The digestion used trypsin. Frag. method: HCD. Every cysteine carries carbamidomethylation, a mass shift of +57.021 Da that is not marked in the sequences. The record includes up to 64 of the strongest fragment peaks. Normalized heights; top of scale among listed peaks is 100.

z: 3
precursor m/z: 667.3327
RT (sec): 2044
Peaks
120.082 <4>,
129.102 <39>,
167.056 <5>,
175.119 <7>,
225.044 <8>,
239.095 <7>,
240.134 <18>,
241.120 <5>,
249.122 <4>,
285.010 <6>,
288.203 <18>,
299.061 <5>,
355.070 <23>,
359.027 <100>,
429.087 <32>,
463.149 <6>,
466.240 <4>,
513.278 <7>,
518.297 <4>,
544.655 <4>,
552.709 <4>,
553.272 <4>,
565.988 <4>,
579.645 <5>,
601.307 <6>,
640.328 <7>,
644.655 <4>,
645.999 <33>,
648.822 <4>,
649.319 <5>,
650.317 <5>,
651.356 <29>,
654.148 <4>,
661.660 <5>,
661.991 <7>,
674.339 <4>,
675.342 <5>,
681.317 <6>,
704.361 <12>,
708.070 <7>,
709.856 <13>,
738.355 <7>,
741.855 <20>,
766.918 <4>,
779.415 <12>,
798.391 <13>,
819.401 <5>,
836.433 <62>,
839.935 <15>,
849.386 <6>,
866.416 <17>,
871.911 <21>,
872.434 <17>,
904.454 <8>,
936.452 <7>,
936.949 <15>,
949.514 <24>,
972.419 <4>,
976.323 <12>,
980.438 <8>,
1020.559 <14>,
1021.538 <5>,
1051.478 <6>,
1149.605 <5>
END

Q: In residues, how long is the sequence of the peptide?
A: Peptide length = 17 residues.

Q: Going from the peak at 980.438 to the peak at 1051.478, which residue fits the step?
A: With a residue mass of 71.037, alanine (A) matches the gap of 71.040.

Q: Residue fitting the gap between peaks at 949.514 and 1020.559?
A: The match is alanine (A): gap 71.045, residue mass 71.037.

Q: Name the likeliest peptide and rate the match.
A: {"KEFLADM(ox)EALGQGKQYR": "very high"}

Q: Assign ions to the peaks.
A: 836.433 is y7; 645.999 is precursor-CH4SO³⁺; 651.356 is y5; 949.514 is y8; 741.855 is y13²⁺; 240.134 is b2-H2O; 936.949 is y16²⁺ iso1; 1020.559 is y9; 709.856 is y13-CH4SO²⁺; 798.391 is y14²⁺; 704.361 is b6; 779.415 is y6; 904.454 is y16-CH4SO²⁺; 980.438 is b8; 175.119 is y1; 936.452 is y16²⁺; 661.991 is precursor-NH3³⁺ iso1; 1051.478 is b9; 463.149 is ADM(ox)E internal; 1149.605 is y10; 819.401 is y7-NH3; 241.120 is b2-NH3; 649.319 is y11²⁺ iso1; 661.660 is precursor-NH3³⁺; 648.822 is y11²⁺; 120.082 is imm. F; 466.240 is y3; 518.297 is b4

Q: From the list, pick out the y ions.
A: y1, y3, y5, y6, y7, y8, y9, y10, y11, y13, y14 and y16.

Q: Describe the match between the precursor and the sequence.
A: The computed m/z is 667.3350; the error is therefore -3.5 ppm.